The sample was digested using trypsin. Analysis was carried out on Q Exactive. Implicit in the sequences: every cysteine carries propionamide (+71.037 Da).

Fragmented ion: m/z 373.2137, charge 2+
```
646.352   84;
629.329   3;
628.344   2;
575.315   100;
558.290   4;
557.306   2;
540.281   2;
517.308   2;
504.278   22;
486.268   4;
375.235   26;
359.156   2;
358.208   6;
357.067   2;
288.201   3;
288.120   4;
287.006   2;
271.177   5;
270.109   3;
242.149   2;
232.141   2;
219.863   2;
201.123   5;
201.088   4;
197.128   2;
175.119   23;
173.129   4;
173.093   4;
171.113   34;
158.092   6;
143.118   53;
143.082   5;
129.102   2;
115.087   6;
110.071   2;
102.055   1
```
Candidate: VAAESLR
Probability correct: 99%
Modifications: none; Formula: C31H56N10O11; Mass error: -0.2 ppm; Cleavages seen: 6 of 6; Order not shown by the fragments: none
Assigned peaks:
m/z 102.06: imm. E
m/z 115.09: internal AA-28
m/z 143.08: internal AA
m/z 143.12: a_2
m/z 158.09: y_1-17
m/z 171.11: b_2
m/z 173.09: internal AE-28
m/z 173.13: internal SL-28
m/z 175.12: y_1
m/z 201.09: internal AE
m/z 201.12: internal SL
m/z 242.15: b_3
m/z 270.11: internal AES-18
m/z 271.18: y_2-17
m/z 288.12: internal AES
m/z 288.20: y_2
m/z 358.21: y_3-17
m/z 359.16: internal AAES
m/z 375.24: y_3
m/z 486.27: y_4-18
m/z 504.28: y_4
m/z 557.31: y_5-18
m/z 558.29: y_5-17
m/z 575.32: y_5
m/z 628.34: y_6-18
m/z 629.33: y_6-17
m/z 646.35: y_6